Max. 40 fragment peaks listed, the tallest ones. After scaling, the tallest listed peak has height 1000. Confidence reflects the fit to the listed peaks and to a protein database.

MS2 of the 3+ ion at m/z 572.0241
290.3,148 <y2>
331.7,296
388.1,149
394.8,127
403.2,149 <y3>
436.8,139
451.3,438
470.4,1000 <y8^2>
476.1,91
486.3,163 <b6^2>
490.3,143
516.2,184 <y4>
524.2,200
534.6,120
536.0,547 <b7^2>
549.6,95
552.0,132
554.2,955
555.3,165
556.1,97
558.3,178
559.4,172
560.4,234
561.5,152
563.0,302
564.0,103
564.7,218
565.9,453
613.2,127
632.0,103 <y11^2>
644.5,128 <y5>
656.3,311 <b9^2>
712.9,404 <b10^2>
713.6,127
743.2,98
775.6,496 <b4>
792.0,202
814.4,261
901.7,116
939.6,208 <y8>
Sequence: [TMTpro]-FLPLPVVQLLDR
Probability correct: 0.99
Lower-ranked matches: none in contention
Chemical formula: C76[13C]7H137N17[15N]2O19
Calculated mass: 1713.0514 Da
Precursor mass error: -0.5 ppm
Bonds covered: 7 of 11
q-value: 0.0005
Source protein: All-trans-retinol 13,14-reductase (RETSAT, Q6NUM9)
Taxon: Homo sapiens

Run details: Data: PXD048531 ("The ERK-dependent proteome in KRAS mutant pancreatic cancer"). The sample was sourced from Homo sapiens. The study maps ERK-dependent protein and phosphosite changes in KRAS mutant pancreatic cancer cell lines treated with the selective ERK1/2 inhibitor SCH772984 or DMSO for 1 and 24 h. Each cell line forms one TMTpro 16-plex set (quadruplicates per condition and time), fractionated by high-pH reversed phase and analysed for global proteome and Fe-NTA/TiO2-enriched phosphoproteome. Sample details: material: cultured cells; health: pancreatic ductal adenocarcinoma (KRAS mutant); extract: total peptides (global proteome); multiplexed conditions: SCH772984 1 uM vs vehicle (DMSO), 1 h and 24 h; fraction: 15. The proteins underwent trypsin digestion. Fragment spectra were generated by CID and measured on Orbitrap Fusion Lumos. Fragment m/z values are accurate only to about 0.5.